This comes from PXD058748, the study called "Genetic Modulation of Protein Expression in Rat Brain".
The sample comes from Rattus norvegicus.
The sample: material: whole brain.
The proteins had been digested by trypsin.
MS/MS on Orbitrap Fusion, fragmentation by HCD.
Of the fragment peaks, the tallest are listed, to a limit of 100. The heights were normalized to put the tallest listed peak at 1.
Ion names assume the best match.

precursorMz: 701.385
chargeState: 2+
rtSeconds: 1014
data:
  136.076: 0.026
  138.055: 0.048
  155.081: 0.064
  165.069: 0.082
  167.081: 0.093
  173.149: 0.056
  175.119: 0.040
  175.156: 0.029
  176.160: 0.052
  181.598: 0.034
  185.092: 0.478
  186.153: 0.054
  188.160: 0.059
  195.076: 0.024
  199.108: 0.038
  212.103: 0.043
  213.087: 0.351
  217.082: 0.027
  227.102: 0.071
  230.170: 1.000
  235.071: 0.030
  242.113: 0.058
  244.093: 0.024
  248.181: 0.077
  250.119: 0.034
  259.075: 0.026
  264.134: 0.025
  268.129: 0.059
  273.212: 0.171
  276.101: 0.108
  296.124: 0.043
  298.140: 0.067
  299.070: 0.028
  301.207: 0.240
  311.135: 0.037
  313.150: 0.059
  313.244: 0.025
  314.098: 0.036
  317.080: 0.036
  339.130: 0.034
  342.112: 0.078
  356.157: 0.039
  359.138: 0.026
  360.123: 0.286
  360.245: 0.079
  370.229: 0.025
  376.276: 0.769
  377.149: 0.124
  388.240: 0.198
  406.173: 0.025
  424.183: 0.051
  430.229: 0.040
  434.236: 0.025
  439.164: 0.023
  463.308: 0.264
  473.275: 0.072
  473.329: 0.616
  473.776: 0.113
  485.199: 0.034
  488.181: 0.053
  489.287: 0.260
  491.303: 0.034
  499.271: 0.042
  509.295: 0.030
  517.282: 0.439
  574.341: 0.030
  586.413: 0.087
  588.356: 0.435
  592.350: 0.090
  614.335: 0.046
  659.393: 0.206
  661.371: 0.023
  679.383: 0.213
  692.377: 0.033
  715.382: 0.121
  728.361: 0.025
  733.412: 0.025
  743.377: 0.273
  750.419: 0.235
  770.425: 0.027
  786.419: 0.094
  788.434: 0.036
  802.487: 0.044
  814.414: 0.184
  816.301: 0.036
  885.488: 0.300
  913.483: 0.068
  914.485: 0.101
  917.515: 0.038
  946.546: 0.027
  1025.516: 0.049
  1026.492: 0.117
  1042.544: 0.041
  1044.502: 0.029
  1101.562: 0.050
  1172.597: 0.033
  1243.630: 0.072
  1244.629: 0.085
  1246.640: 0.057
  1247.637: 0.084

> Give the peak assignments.
376.276: y1, 491.303: y2, 588.356: y3, 659.393: y4, 788.434: y5, 885.488: y6, 1101.562: y8, 301.207: b1, 388.240: b2, 517.282: b3, 614.335: b4, 743.377: b5, 814.414: b6, 1026.492: b8, 770.425: y5-H2O, 370.229: b2-H2O, 499.271: b3-H2O, 273.212: a1, 360.245: a2, 489.287: a3, 715.382: a5, 786.419: a6, 692.377: precursor-H2O^2+, 298.140: int(PEA), 230.170: intact tag

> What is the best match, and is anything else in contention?
1. [TMT6plex]-ASEPEAPDK[TMT6plex], 99%

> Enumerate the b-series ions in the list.
b1, b2, b3, b4, b5, b6 and b8.

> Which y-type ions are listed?
y1, y2, y3, y4, y5, y6 and y8.

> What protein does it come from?
CDKN2A-interacting protein (Cdkn2aip, Q5U2X0), residues 223 to 231.